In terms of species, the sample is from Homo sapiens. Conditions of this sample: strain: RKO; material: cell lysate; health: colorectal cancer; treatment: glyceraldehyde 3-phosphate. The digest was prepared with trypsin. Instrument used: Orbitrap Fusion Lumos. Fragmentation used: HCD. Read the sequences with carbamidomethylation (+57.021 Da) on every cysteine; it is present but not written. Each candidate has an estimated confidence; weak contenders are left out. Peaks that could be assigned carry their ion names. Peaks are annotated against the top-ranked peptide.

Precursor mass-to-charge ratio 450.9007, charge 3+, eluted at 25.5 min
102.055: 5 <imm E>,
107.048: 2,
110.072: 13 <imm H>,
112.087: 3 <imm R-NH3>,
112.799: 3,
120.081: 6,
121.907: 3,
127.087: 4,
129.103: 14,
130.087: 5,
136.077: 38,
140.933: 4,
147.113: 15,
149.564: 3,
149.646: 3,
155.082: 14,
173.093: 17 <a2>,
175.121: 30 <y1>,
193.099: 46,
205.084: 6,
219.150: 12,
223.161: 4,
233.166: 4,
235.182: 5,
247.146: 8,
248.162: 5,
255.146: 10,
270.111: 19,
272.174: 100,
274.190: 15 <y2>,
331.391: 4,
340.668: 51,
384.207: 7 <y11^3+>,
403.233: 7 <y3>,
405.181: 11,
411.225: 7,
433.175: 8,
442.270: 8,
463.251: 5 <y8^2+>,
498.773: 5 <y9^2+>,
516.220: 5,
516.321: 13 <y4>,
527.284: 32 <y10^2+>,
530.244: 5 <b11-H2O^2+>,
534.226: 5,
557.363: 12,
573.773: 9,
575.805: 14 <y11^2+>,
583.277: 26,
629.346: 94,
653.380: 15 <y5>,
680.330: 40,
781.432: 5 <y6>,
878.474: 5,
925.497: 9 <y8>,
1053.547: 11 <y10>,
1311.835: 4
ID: AEPGAGSQHLEVR, probability 99%
Error: +8.5 ppm; Backbone bonds with an ion: 10 of 12; Taxon: Homo sapiens; Precursor neutral mass: 1349.680 Da; Specificity: one end was not made by the enzyme; Stretches of unproven order: A1-E2, G6-S7